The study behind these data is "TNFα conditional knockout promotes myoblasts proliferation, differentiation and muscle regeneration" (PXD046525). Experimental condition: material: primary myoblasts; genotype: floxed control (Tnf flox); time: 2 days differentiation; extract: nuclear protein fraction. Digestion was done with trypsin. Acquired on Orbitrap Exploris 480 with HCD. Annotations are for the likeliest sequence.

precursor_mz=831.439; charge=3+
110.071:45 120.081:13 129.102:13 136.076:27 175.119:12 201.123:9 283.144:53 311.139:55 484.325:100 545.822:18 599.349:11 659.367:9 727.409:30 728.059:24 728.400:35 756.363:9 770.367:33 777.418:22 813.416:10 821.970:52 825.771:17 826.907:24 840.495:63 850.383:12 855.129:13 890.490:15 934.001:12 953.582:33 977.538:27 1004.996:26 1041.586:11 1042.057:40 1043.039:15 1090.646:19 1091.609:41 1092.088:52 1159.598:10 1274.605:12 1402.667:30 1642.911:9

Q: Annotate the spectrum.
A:
  484.33 y4
  840.50 y7
  311.14 b2
  283.14 a2
  821.97 y14 2+
  110.07 imm(H)
  1042.06 y18 2+
  728.40 y19 3+ 13C
  953.58 y8
  770.37 b13 2+
  1402.67 b12
  727.41 y6
  977.54 y17 2+
  136.08 imm(Y)
  1005.00 b17 2+
  826.91 b14 2+
  728.06 y19 3+
  1090.65 y9
  545.82 y9 2+
  825.77 precursor-NH3 3+
  890.49 y15 2+
  120.08 imm(F)
  934.00 y16 2+
  850.38 b7
  175.12 y1
  1274.61 b11
  599.35 y5
  1159.60 b20 2+
  1642.91 y14

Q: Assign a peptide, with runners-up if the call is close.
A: YFVESSHPDVIQHLLQDPVIR - 0.99